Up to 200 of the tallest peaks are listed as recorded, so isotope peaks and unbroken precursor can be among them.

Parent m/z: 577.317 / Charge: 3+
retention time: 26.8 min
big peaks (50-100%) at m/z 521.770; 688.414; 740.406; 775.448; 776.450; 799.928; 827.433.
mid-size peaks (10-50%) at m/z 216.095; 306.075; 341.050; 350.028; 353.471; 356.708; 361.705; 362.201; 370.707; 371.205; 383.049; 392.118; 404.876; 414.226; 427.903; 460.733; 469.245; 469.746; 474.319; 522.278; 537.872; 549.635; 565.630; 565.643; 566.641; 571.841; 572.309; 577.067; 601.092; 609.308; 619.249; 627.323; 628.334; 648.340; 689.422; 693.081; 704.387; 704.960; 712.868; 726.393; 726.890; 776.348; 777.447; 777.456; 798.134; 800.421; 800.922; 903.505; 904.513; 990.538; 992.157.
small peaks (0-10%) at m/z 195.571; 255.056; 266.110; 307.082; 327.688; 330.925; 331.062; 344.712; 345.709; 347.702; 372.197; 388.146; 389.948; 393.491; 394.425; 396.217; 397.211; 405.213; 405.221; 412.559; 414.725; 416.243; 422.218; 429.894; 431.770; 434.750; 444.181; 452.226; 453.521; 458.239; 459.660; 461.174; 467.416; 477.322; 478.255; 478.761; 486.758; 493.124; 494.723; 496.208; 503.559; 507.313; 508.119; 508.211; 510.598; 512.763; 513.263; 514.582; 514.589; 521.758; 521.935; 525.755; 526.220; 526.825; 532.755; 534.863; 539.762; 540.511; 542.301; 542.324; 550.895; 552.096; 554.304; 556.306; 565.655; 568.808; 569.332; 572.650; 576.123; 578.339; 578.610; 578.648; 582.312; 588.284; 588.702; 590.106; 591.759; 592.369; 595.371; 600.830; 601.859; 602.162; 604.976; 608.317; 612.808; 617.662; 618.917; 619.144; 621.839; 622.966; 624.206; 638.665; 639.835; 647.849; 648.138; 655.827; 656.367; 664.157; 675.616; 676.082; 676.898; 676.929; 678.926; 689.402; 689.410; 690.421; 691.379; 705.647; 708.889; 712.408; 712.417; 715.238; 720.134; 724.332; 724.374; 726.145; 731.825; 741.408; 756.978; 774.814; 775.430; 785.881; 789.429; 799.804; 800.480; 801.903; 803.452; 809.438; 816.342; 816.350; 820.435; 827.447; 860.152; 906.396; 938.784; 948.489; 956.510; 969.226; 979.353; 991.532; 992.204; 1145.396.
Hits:
1. SQRPASLSQSPRVGFL, probability 99%
Elemental formula: C75H124N24O23; Intensity explained: 39%; Bonds covered: 11 of 15; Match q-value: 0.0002; Protein: WD repeat-containing protein 91 (Wdr91, Q7TMQ7); Residues: 248-263; Protein's organism: Mus musculus; Residues the ladder does not order: S1-Q2, A5-S6, P11-R12, V13-G14
Assignments: 688.414 y6, 344.712 y6(2+), 775.448 y7 +S, 903.505 y8 +Q, 990.538 y9 +S, 216.095 b2 +SQ, 372.197 b3 +R, 469.245 b4 +P, 627.323 b6 +AS, 740.406 b7 +L, 370.707 b7(2+), 827.433 b8 +S, 414.226 b8(2+), 478.255 b9(2+) +Q, 521.770 b10(2+) +S, 648.340 b12(2+) +PR, 726.393 b14(2+) +VG, 799.928 b15(2+) +F, 486.758 y9-H2O(2+), 452.226 b4-NH3, 522.278 b5-H2O, 609.308 b6-H2O, 361.705 b7-H2O(2+), 809.438 b8-H2O, 405.221 b8-H2O(2+), 469.746 b9-NH3(2+), 512.763 b10-H2O(2+), 639.835 b12-NH3(2+), 712.408 a7, 371.205 b7(2+)+i, 414.725 b8(2+)+i, 478.761 b9(2+)+i, 513.263 b10-H2O(2+)+i, 689.422 y6+i, 690.421 y6+2i, 726.890 b14(2+)+i, 741.408 b7+i, 776.450 y7+i, 777.447 y7+2i, 777.456 y7+2i, 904.513 y8+i

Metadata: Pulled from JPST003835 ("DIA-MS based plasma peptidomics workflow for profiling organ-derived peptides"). The sample was taken from Mus musculus. Experimental condition: material: kidney; extract: endogenous peptide extract. There was no protease digestion in this experiment. The instrument in this experiment was timsTOF HT.